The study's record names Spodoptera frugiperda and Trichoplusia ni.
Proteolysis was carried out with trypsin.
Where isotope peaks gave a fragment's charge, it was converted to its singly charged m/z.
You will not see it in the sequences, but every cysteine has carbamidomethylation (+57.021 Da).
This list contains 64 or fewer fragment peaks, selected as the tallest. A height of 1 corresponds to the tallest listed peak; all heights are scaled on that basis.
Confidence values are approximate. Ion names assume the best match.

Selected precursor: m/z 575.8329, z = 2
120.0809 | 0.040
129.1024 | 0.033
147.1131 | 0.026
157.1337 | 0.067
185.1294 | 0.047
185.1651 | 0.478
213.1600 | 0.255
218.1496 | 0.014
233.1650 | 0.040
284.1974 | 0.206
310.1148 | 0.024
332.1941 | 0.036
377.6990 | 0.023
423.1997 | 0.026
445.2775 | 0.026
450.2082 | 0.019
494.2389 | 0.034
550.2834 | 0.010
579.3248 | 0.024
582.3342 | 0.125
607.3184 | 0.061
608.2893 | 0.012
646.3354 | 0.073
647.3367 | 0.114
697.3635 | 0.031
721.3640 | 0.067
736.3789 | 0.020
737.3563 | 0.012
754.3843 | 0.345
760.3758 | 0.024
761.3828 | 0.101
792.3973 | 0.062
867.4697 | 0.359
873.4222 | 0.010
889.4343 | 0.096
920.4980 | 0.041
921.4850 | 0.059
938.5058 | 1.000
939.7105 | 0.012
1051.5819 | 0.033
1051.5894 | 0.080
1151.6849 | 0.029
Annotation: 129.1024: y1-H2O, 147.1131: y1, 157.1337: int. IA-CO, 185.1294: int. IA, 185.1651: a2, 213.1600: b2, 218.1496: y2, 284.1974: b3, 310.1148: int. GDH, 332.1941: y3, 377.6990: y7²⁺, 423.1997: int. LGDH, 445.2775: y4, 582.3342: y5, 697.3635: y6, 736.3789: y7-H2O, 737.3563: y7-NH3, 754.3843: y7, 867.4697: y8, 920.4980: y9-H2O, 921.4850: y9-NH3, 938.5058: y9, 1051.5894: y10
ID: VIALGDHLNAK
Posterior probability: 99%
Alternative assignments: none
Share of listed intensity explained: 79%; Neutral mass: 1149.651 Da; Residues whose order the peaks leave open: none